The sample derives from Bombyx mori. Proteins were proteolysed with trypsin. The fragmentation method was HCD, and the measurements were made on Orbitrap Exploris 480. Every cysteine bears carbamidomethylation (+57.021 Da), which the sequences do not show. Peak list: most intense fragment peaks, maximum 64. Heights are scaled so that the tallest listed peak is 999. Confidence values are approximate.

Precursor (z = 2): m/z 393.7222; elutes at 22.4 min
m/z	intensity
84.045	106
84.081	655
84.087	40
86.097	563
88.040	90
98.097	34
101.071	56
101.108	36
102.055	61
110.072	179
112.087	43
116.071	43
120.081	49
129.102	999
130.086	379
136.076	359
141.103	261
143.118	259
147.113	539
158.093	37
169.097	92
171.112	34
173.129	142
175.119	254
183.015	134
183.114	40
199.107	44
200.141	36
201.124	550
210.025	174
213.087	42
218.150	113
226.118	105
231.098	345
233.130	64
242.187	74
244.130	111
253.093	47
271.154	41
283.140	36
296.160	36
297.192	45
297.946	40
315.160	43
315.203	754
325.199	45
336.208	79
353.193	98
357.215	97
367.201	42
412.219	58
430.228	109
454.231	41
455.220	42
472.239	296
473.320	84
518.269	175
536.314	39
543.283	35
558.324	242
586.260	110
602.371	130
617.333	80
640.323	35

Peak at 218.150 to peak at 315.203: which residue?
The observed gap, 97.053, agrees with the residue mass of proline (P), 97.053.

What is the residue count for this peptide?
It has 7 residues.

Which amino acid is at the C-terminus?
That is lysine (K).

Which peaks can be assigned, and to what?
y1+	147.113
y2+	218.150
y3+	315.203
y4+	430.228
y5+	558.324
y6++	336.208
b3+	357.215
b4+	472.239
b6+	640.323
y1-H2O+	129.102
y1-NH3+	130.086
y2-H2O+	200.141
y3-H2O+	297.192
y4-H2O+	412.219
y5-NH3++	271.154
b4-H2O+	454.231
b4-NH3+	455.220
a1+	88.040
a2+	201.124
internal PA-CO	141.103
internal PA	169.097
internal DP	213.087
internal LK	242.187
internal KD	244.130
Imm-K-NH3	84.081
Imm-L/I	86.097
Imm-K	101.108

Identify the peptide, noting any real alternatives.
#1 DLKDPAK, probability 0.99

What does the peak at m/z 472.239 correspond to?
The signal at m/z 472.239 corresponds to b4+, namely the first 4 residues (DLKD), charge 1+.

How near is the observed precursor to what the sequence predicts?
The calculated value is m/z 393.7214, and the resulting error is +1.9 ppm.